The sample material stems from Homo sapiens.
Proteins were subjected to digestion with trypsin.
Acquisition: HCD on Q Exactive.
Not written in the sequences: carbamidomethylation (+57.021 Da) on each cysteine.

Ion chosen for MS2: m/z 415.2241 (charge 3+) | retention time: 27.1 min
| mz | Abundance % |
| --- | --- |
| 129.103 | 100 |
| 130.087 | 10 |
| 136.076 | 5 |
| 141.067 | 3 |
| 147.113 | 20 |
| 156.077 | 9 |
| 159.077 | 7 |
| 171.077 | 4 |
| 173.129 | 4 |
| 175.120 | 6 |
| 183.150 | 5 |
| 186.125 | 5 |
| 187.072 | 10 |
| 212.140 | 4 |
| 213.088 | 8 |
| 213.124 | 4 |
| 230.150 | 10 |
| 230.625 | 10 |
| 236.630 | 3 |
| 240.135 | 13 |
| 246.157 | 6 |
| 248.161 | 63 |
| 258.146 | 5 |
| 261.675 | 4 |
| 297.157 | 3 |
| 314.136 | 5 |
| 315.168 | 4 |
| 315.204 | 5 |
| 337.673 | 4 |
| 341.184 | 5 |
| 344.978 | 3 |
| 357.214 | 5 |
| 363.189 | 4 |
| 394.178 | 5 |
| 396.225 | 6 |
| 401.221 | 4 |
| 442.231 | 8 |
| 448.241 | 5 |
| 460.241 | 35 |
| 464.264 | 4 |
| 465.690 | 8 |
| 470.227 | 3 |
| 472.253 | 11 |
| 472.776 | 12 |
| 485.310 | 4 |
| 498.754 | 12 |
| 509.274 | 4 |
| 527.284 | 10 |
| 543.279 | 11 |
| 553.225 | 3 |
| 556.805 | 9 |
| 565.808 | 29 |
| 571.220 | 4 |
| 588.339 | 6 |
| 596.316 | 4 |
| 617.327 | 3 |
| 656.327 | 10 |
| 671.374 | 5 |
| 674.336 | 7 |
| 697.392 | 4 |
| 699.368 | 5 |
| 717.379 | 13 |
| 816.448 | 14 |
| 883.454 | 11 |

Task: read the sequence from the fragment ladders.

Since the precursor at m/z 415.2241 has charge 3+, its neutral mass is 1242.650 Da.

From the C-terminus, the y series, with water plus one proton (19.018) as its origin:
y1 147.113: +128.095 = K
y2 248.161: +101.048 = T
y3 363.189: +115.028 = D
y4 460.241: +97.052 = P
y5 588.339: +128.098 = K
y6 717.379: +129.040 = E
y7 816.448: +99.069 = V
The whole peptide (MH+) lies 427.21 above the last y ion, matching an unassigned stretch

b ladder from the N-terminus, baseline proton = 1.007:
b ion 171.077: +170.070 = an unassigned stretch
b ion 527.284: +356.207 = an unassigned stretch
b ion 656.327: +129.043 = E

b 171.077 plus y 816.448 differs from the neutral mass plus two protons by 257.14 = a mass that would fit E + K, or R + T

What the steps support is [gap 170.070][gap 257.14]VEKPDTK; they leave the rest open.

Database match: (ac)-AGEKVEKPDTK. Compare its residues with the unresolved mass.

170.070: (ac)-AG, 170.069 by calculation
257.14: EK, 257.138 by calculation
The whole peptide comes to 1242.646 Da, against 1242.650 measured.

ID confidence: firm, 99%
Annotation:
ion	m/z
y(1)-H2O	129.10
y(2)	248.16
y(4)	460.24
y(10)++	565.81
y(1)	147.11
y(7)	816.45
y(6)	717.38
int(EK-H2O)	240.14
y(8)++	472.78
b(9)++	498.75
b(6)	656.33
y(1)-NH3	130.09
int(GE)	187.07
y(4)++	230.63
y(2)-H2O	230.15
b(5)	527.28
y(10)-H2O++	556.81
int(PD)	213.09
y(4)-H2O	442.23
int(GE-CO)	159.08
y(5)	588.34
int(KPD)	341.18
y(6)-H2O	699.37
int(PDT)	314.14
int(EKV)	357.21
int(EK)	258.15
b(2)	171.08
b(5)-H2O	509.27
int(KVEK)	485.31
y(3)	363.19
int(GEK)	315.17
y(8)-NH3++	464.26
int(GEK-H2O)	297.16
int(EKPD)	470.23